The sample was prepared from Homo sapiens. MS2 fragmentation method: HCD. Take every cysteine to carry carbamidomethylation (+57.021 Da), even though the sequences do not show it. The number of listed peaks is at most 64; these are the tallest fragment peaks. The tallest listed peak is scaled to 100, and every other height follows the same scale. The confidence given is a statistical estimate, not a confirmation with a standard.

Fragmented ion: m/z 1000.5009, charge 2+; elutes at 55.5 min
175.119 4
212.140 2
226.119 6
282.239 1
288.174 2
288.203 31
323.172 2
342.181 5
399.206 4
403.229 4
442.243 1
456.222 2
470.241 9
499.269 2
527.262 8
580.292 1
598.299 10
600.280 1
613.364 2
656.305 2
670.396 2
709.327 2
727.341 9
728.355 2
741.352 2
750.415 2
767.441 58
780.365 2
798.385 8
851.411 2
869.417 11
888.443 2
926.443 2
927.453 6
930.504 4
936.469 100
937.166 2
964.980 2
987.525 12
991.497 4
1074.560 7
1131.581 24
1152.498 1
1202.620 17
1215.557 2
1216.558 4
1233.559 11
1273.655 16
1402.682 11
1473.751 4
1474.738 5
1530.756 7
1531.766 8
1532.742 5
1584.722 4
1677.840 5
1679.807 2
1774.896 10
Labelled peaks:
* 936.469 = y19(2+)
* 767.441 = y7
* 288.203 = y2
* 1131.581 = y11
* 1202.620 = y12
* 1273.655 = y13
* 987.525 = y9
* 869.417 = b10
* 1233.559 = b14
* 598.299 = b7
* 727.341 = b8
* 470.241 = b5
* 798.385 = b9
* 527.262 = b6
* 1531.766 = y16 13C
* 1530.756 = y16
* 1074.560 = y10
* 226.119 = b3
* 1677.840 = y17
* 342.181 = internal-PPF
* 175.119 = y1
* 930.504 = y8
* 991.497 = p-H2O(2+)
* 403.229 = y3
* 399.206 = internal-GPPF
* 323.172 = b4
* 499.269 = a6
* 613.364 = y5
* 709.327 = b8-H2O
* 964.980 = y20(2+)
* 750.415 = y7-NH3
* 926.443 = b11
* 780.365 = b9-H2O
* 851.411 = b10-H2O
* 580.292 = b7-H2O
* 442.243 = a5
Possible sequences:
* AGPPFGAEAAGSGYPGPLDLR: 99%
Mods: none
Calculated mass: 1998.9799 Da
Error: +3.7 ppm
Species: Homo sapiens
Order taken from the database: P15-G16, P17-L18